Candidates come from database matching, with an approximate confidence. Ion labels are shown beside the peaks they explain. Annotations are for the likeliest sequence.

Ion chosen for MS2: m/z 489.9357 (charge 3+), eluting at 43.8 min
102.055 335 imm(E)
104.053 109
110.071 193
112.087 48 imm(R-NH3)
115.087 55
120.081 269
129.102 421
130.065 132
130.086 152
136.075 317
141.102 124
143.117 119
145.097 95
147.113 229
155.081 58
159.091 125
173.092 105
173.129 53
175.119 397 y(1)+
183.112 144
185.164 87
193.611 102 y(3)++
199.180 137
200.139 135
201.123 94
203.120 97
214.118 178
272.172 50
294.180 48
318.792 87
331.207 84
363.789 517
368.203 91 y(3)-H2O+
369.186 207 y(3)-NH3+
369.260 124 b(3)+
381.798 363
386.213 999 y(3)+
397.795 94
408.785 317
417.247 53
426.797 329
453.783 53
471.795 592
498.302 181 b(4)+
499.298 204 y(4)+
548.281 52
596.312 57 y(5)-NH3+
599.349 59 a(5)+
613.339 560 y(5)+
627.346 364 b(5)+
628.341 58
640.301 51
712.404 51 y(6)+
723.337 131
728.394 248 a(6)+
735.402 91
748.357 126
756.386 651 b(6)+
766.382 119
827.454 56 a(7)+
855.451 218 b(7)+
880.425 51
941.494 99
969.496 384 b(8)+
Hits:
* RLVEEEVNIPNR [secure, 99%]
Intensity explained: 44%; Bond coverage: 8 of 11; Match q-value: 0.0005; Protein's organism: Homo sapiens; Neutral mass: 1466.785 Da; Residues the ladder does not order: R1-V3, P10-N11

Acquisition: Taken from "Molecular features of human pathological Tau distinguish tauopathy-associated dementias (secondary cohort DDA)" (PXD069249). The sample comes from Homo sapiens. Sample details: material: brain tissue, Brodmann area 39; extract: sarkosyl-insoluble fraction; clinical group: progressive supranuclear palsy. Protein digestion was performed with trypsin. Note that the data were acquired on Q Exactive HF with HCD fragmentation.